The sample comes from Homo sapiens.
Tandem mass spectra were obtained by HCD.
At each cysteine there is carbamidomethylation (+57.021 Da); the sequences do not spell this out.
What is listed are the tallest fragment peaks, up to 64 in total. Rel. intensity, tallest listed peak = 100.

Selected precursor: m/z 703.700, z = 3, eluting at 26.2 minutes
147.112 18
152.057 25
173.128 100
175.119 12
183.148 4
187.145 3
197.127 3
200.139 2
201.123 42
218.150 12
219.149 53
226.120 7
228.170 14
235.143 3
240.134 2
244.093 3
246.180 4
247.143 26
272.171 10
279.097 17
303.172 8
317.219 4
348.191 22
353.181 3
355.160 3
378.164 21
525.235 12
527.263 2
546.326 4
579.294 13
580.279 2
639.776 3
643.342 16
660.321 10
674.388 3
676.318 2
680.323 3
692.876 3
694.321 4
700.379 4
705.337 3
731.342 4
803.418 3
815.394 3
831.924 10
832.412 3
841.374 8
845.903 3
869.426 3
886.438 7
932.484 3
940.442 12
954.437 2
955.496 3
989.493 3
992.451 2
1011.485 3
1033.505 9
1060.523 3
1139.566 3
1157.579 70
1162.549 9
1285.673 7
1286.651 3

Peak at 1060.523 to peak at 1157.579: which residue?
Peak-to-peak difference 97.056; matches proline (P), residue mass 97.053.

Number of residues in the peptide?
A total of 19 residues.

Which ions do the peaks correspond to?
y1 +K: 147.112
y2 +A: 218.150
y3 +V: 317.219
y5 +TQ: 546.326
y6 +Q: 674.388
y7 +E: 803.418
y10 +GAE: 1060.523
y11 +P: 1157.579
y11^2: 579.294
y12 +K: 1285.673
y12^2: 643.342
y13^2 +V: 692.876
y15^2 +YD: 831.924
b2 +SI: 201.123
b3 +F: 348.191
y2-H2O: 200.139
y11-H2O: 1139.566
a2: 173.128
internal FV-CO: 219.149
internal PGA: 226.120
internal VK: 228.170
internal FV: 247.143
internal YD: 279.097
internal PGAE: 355.160
internal VYD: 378.164
internal FVYD: 525.235

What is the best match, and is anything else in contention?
{"SIFVYDVKPGAEEQTQVAK": 0.99}

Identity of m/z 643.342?
Ion y12^2 is the peak at m/z 643.342: the last 12 residues (KPGAEEQTQVAK), charge 2+.

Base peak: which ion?
The ion at m/z 173.128 is a2, corresponding to the first 2 residues (SI), charge 1+, minus CO.